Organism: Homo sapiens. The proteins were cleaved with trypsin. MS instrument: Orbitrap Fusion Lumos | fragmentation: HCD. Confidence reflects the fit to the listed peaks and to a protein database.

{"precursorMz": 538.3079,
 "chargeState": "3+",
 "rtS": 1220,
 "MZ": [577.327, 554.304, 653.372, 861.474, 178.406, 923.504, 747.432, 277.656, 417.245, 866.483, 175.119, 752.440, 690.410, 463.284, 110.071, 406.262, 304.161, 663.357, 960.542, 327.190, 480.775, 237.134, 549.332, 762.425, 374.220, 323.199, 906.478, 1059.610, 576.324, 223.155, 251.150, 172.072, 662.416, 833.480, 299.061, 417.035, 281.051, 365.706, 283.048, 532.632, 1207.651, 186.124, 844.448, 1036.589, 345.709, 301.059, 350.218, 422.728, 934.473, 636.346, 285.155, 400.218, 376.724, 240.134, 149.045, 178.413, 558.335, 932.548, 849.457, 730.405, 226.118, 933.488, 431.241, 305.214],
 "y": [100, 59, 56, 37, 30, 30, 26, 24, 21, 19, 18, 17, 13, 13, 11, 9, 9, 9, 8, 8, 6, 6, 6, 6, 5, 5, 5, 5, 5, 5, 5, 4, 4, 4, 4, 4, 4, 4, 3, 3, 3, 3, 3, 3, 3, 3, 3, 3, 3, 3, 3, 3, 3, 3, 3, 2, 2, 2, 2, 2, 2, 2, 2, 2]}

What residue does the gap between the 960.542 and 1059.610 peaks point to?
The spacing comes out at 99.068. That corresponds to valine (V), residue mass 99.068.

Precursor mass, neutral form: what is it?
1611.902 Da, calculated as (m/z − 1.00728) × 3.

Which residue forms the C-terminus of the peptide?
R = arginine.

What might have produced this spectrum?
[TMTpro]-TGNLGNVVHIER
ID confidence: very strong, 99%

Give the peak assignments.
H immonium (110.071); int. GN (172.072); y1 (175.119); int. HI-CO (223.155); int. VH (237.134); int. HI (251.150); y4^2 (277.656); int. GNL (285.155); y2 (304.161); cleaved tag (305.214); y5^2 (327.190); int. VHI (350.218); y6^2 (376.724); y3-NH3 (400.218); b1 (406.262); y3 (417.245); b2 (463.284); parent-NH3^3 (532.632); a3 (549.332); y4 (554.304); b3 (577.327); y5-NH3 (636.346); y5 (653.372); a4 (662.416); b4 (690.410); b5-NH3 (730.405); b5 (747.432); y6 (752.440); a6 (833.480); b6-NH3 (844.448); y7-NH3 (849.457); b6 (861.474); y7 (866.483); y8-NH3 (906.478); y8 (923.504); a7 (932.548); b7 (960.542); y9 (1036.589); b8 (1059.610); y11 (1207.651)

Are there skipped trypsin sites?
No, none.

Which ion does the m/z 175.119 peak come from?
m/z 175.119 is y1: the last residue (R), charge 1+.

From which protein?
Ribosomal protein eL22-like (RPL22L1, Q6P5R6), residues 48 to 59.

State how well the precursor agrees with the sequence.
By calculation the m/z is 538.3079, which means an error of +0.1 ppm.